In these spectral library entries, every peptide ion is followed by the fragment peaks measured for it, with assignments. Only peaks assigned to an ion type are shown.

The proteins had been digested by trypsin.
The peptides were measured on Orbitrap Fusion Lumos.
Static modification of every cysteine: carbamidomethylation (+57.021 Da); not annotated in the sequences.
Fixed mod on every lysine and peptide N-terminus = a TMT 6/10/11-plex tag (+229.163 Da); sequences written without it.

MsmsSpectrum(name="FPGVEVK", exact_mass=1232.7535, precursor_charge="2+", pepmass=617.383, mz_array=[155.081,230.170,254.149,349.243,376.275,377.238,383.192,429.268,475.343,482.261,531.311,586.377,602.385,604.386,630.378,759.422,760.473,857.527], intensity_array=[3,100,4,32,32,45,10,5,21,4,4,3,6,14,4,10,9,81], ion=["PG internal","cleaved tag","PGV internal","a1","y1","b1","PGVE internal","y6^2+","y2","PGVEV internal","b3","y3-H2O","a4","y3","b4","b5","y5","y6"])
How sure: secure, 99%

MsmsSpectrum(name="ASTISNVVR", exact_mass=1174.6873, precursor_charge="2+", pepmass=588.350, mz_array=[112.087,158.092,175.119,202.082,230.170,257.160,273.212,274.187,301.150,301.207,360.244,373.255,388.239,400.219,461.291,470.271,487.298,489.286,574.375,584.360,602.370,671.391,687.413,689.402,775.450,785.434,788.461,803.444,857.484,874.517,875.492,902.512,1001.577], intensity_array=[4,10,72,9,68,19,19,7,9,23,28,5,13,3,5,9,3,41,8,4,34,21,9,43,13,16,10,100,3,14,34,31,8], ion=["R-NH3 immonium","y1-NH3","y1","SN internal","cleaved tag","y2-NH3","a1","y2","SNV internal","b1","a2","y3","b2","SNVV internal","a3","y4-NH3","y4","b3","a4","b4-H2O","b4","b5-H2O","y6","b5","a6","b6-H2O","y7","b6","y8-H2O","a7","y8","b7","b8"])
How sure: secure, 99%

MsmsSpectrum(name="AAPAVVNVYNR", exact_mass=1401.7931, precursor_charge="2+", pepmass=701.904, mz_array=[112.087,136.076,158.092,169.097,175.118,186.124,214.118,230.170,240.134,268.165,272.135,273.212,289.162,301.207,313.187,339.203,344.249,367.233,372.244,377.183,435.198,452.225,481.276,512.340,540.334,551.294,580.346,611.408,639.402,648.310,665.338,738.471,764.404,852.513,863.472,923.585,934.510,951.581,1014.535,1031.562,1102.599], intensity_array=[4,10,6,11,31,7,16,87,4,17,14,37,7,72,7,6,31,9,62,4,11,7,13,6,41,7,9,14,68,10,5,28,12,38,11,5,8,10,9,100,44], ion=["R-NH3 immonium","Y immonium","y1-NH3","AP internal","y1","VN-CO internal","VN internal","cleaved tag","APA internal","PAV internal","y2-NH3","a1","y2","b1","VVN internal","APAV internal","a2","PAVV internal","b2","NVY internal","y3-NH3","y3","PAVVN internal","a4","b4","y4","PAVVNV internal","a5","b5","y5-NH3","y5","b6","y6","b7","y7","a8","y8","b8","y9-NH3","y9","y10"])
How sure: secure, 99%

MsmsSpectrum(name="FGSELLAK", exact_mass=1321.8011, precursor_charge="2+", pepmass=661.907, mz_array=[120.080,230.170,349.243,376.275,377.238,434.260,447.312,493.296,521.291,560.396,622.339,650.334,652.902,673.481,735.421,763.417,802.522,848.506,876.500,889.552,946.575,947.538], intensity_array=[4,100,18,39,20,11,37,7,13,32,16,55,13,21,12,48,6,9,39,10,26,22], ion=["F immonium","cleaved tag","a1","y1","b1","b2","y2","a3","b3","y3","a4","b4","prec-H2O^2+","y4","a5","b5","y5","a6","b6","y6","y7","b7"])
How sure: secure, 99%